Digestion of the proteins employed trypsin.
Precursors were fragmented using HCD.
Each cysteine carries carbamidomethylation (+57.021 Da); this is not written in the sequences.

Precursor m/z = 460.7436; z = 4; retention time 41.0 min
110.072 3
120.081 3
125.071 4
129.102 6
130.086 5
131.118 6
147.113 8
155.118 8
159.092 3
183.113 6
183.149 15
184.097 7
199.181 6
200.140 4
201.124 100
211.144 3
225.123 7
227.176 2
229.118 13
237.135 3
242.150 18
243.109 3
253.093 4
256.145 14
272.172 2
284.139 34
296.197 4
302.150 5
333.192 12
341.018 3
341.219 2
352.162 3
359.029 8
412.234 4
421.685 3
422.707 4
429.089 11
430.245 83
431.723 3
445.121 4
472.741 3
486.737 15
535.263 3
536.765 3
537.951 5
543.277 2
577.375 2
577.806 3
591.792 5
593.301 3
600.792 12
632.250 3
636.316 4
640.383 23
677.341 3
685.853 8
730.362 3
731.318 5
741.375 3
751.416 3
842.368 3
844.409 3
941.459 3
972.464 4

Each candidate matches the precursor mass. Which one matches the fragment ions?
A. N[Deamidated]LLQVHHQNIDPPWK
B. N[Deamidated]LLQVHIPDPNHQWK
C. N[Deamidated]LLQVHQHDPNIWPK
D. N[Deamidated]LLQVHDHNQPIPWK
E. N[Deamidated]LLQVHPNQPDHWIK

Chosen: D (N[Deamidated]LLQVHDHNQPIPWK).

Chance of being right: 98%
Ions assigned:
y1 147.11
y2 333.19
y3 430.25
y4^2 272.17
y5 640.38
y10^2 636.32
y11^2 685.85
y13^3 537.95
b2 229.12
b9^2 536.77
b10^2 600.79
y1-18 129.10
y1-17 130.09
y3-18 412.23
y6-17 751.42
y11-17^2 677.34
y12-17^2 741.38
b10-18^2 591.79
a2 201.12
int PI-28 183.15
int LL-28 199.18
int PI 211.14
int LL 227.18
int VH 237.14
int LQ 242.15
int NQ 243.11
int HD 253.09
int PW-28 256.15
int PW 284.14
int LQV 341.22
int VHD 352.16
imm H 110.07
imm W 159.09